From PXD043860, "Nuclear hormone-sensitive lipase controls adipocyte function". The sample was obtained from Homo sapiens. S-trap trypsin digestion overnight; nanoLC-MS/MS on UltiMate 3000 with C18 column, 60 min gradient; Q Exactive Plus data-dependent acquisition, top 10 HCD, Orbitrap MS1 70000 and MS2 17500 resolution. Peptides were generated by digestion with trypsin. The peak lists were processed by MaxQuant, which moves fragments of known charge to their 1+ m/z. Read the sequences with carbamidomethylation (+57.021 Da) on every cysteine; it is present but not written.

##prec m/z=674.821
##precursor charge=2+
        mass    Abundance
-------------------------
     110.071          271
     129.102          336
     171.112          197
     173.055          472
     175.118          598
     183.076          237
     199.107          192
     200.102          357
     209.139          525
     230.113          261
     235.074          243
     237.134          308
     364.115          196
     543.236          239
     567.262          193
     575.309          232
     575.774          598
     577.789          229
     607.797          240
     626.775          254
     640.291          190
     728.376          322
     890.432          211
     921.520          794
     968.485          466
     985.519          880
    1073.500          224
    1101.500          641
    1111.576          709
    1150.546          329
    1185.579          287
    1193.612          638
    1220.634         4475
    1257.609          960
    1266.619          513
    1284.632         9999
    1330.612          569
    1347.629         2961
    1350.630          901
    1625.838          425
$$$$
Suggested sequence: M[+15.9949]SEPIAEPM[+15.9949]RR
Probability: 90%
Molecular formula: C54H93N17O19S2 | Theoretical neutral mass: 1347.6275 Da | Matched intensity: 10% | Bond coverage: 4 of 10 | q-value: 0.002 | Organism: Homo sapiens | Precursor neutral mass: 1347.627 Da | Residues the ladder does not order: M1-S2, P4-E7, P8-R10
Explained peaks: {"175.118": "y1", "575.309": "y4", "985.519": "y8", "235.074": "b2", "364.115": "b3", "921.520": "y8-CH4SO", "968.485": "y8-NH3"}